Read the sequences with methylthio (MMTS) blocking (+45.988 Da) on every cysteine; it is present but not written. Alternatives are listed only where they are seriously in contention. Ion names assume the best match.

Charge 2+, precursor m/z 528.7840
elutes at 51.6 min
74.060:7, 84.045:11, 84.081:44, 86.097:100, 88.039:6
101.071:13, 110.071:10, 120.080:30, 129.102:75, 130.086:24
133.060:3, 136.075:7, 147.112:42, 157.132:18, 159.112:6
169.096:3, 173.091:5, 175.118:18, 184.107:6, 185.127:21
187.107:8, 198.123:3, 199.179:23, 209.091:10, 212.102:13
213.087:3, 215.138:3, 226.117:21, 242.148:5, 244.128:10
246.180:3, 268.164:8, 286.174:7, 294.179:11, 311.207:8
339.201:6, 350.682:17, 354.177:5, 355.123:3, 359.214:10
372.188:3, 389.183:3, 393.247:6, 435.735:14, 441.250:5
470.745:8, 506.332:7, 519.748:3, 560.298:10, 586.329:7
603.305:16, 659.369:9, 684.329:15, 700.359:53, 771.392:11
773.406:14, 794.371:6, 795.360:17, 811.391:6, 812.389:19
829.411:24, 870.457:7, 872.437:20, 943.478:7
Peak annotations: y1 +K 147.112, y5 560.298, y6 +V 659.369, y7 +N 773.406, y8 +P 870.457, y8(2+) 435.735, b2 +VS 187.107, y1-18 129.102, y1-17 130.086, y9-17(2+) 470.745, b2-18 169.096, a2 159.112, immonium Q-17 84.045, immonium K-17 84.081, immonium L/I 86.097, immonium D 88.039, immonium Q 101.071
Plausible peptides:
  VSPNVGDQLK (0.90)
Modifications: none
Theoretical neutral mass: 1055.5611 Da
Error: -7.3 ppm
Explained intensity: 43%
Bonds covered: 5 of 9
Protein: SIT4-associating protein SAP185 (SAP185, P40856)
Location: 624-633
Species: Saccharomyces cerevisiae
Observed mass: 1055.553 Da
Order not fixed by the main ion series: V1-S2, G6-L9
Probable co-eluting peptide: DKQNEFFK/2 at m/z 528.26, with b2 244.128, y2 294.179, b3 372.188, y3 441.250, y5 684.329, y6 812.389

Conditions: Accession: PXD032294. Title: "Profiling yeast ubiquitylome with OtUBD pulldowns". Source organism: Saccharomyces cerevisiae. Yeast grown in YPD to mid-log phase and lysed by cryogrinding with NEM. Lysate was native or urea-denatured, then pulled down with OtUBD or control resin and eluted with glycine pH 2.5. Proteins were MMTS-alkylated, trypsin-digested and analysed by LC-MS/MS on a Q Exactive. The sample: material: whole cell lysate, affinity pulldown eluate; medium: YPD; time: mid-exponential phase. The protein sample was treated with trypsin for digestion. Instrument for these spectra: Q Exactive.